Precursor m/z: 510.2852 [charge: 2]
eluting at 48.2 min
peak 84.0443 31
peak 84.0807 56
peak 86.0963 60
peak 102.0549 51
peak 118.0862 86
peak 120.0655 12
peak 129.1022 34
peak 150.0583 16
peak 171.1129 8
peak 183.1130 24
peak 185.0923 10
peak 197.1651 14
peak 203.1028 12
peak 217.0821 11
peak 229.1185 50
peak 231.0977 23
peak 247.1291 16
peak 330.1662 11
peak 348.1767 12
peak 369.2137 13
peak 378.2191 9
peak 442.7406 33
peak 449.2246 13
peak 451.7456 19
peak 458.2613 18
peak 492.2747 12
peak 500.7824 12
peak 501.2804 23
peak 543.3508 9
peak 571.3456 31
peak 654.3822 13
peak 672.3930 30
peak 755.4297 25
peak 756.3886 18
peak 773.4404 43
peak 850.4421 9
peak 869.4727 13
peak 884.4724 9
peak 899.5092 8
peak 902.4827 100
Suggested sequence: KISELTTEV
Confidence: 99%
Next best: none in contention
Mods: none
Theoretical neutral mass: 1018.5546 Da
Mass error: +1.2 ppm
From protein: Intraflagellar transport protein 74 homolog (IFT74, Q96LB3)
Species: Homo sapiens
Stretches of unproven order: K1-E4
Explained peaks: b8 902.48 | y1 118.09 | Imm-L/I 86.10 | Imm-K-NH3 84.08 | Imm-E 102.05 | y2-H2O 229.12 | b7 773.44 | b8-H2O^2+ 442.74 | Imm-E-H2O 84.04 | b5 571.35 | b6 672.39 | b7-H2O 755.43 | precursor-H2O^2+ 501.28 | internal TE 231.10 | b8^2+ 451.75 | b4 458.26 | y2 247.13 | b6-H2O 654.38 | y4 449.22 | internal TT 203.10 | y3 348.18 | y3-H2O 330.17 | internal SE 217.08 | internal TT-H2O 185.09 | b7-H2O^2+ 378.22 | b8-H2O 884.47 | a5 543.35

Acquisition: Origin (species): Homo sapiens. Experimental condition: run type: fraction series; strain: SK-N-MC expressing HLA-A*02:01; material: cells; health: Ewing sarcoma; treatment: interferon gamma; dose: 100 IU/mL; time: 24 h; extract: HLA class I peptides (bb7.2 immunoprecipitation); fraction: 6. The peptides were measured without protease digestion. The mass spectrometer used was Orbitrap Fusion, with HCD as the fragmentation method.